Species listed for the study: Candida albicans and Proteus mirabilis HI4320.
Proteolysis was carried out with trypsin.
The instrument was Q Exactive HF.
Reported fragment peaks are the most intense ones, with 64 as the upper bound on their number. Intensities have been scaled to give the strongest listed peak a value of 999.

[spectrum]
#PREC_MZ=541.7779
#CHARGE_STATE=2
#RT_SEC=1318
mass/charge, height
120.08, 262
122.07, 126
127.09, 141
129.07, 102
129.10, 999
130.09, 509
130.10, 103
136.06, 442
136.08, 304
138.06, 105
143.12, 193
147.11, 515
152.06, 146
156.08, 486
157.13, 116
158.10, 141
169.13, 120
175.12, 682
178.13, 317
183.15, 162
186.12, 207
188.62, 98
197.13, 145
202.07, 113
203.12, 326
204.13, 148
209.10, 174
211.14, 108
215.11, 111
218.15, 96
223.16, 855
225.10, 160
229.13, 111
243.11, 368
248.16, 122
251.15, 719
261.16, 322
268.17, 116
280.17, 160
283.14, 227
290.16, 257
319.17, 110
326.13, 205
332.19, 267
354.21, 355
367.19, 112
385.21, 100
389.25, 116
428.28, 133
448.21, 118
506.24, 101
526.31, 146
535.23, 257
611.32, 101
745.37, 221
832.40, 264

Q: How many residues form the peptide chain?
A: The peptide has 10 residues.

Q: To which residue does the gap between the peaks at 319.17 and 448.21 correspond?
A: A difference of 129.04 is observed; it matches glutamate (E), residue mass 129.04.

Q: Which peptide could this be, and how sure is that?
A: HLSPLSEGDK
ID confidence: near certain
Other contenders: none

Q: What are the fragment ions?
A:
129.10  y1-H2O
130.09  y1-NH3
147.11  y1
223.16  a2
251.15  b2
319.17  y3
385.21  int(SPLS)
448.21  y4
535.23  y5
745.37  y7
832.40  y8

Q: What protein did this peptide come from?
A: 23S rRNA (uracil(1939)-C(5))-methyltransferase RlmD (rlmD, B4EUF2, Proteus mirabilis), residues 214 to 223.

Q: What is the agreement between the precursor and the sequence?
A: Since the calculated m/z is 541.7775, the error works out to +0.8 ppm.

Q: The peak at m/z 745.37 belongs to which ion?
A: That's y7 at m/z 745.37, in other words the last 7 residues (PLSEGDK), charge 1+.